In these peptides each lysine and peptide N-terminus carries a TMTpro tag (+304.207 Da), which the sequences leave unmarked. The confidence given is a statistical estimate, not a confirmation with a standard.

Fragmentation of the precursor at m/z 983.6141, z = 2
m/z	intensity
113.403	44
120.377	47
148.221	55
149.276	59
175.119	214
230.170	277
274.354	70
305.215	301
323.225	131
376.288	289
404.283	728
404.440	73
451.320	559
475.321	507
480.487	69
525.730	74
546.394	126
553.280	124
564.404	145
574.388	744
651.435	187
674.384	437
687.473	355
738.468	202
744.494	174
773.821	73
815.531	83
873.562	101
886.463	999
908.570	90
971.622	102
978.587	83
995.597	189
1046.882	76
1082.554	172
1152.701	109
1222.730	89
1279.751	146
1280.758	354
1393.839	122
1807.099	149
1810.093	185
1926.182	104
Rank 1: VAVIGAGVSGLSSIK (confident)
PTMs: only the fixed ones; Theoretical neutral mass: 1965.2120 Da; Mass error: +0.9 ppm; Cleavages seen: 12 of 14; Protein's organism: Mus musculus; Observed mass: 1965.214 Da; Order taken from the database: G7-V8, G10-L11
Ion assignments: 574.388: b3, 404.283: b1, 451.320: y1, 475.321: b2, 687.473: b4, 305.215: cleaved tag, 376.288: a1, 738.468: y4, 995.597: y7, 651.435: y3, 744.494: b5, 1279.751: y11, 564.404: y2, 546.394: a3, 971.622: b8, 908.570: y6, 1222.730: y10, 978.587: y7-NH3, 815.531: b6

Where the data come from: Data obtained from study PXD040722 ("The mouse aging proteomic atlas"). Sample origin: Mus musculus. Recorded for this sample: strain: C57BL/6J; genotype: wild type; mixed in run: ages 6, 15, 24 and 30 months. Enzyme: trypsin. Source instrument: Orbitrap Fusion Lumos.